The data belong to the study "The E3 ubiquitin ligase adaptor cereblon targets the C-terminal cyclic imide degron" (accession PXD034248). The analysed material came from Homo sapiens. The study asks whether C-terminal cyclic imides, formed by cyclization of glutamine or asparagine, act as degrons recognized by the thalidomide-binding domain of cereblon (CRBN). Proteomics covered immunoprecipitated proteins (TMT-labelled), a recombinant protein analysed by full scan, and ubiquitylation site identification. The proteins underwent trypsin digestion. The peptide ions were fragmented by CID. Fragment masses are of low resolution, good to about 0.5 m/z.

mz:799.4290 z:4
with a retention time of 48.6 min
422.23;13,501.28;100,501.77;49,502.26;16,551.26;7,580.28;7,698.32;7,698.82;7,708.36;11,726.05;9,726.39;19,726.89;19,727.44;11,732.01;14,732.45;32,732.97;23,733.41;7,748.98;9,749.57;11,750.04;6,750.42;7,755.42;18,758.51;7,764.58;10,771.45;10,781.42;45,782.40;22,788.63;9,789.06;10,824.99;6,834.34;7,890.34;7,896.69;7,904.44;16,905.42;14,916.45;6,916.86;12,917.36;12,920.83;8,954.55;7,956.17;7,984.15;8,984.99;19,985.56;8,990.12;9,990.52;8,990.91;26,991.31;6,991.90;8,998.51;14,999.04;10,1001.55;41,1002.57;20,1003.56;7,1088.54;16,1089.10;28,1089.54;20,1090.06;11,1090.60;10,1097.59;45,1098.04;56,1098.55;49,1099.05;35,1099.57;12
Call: no reliable match
Precursor neutral mass: 3193.687 Da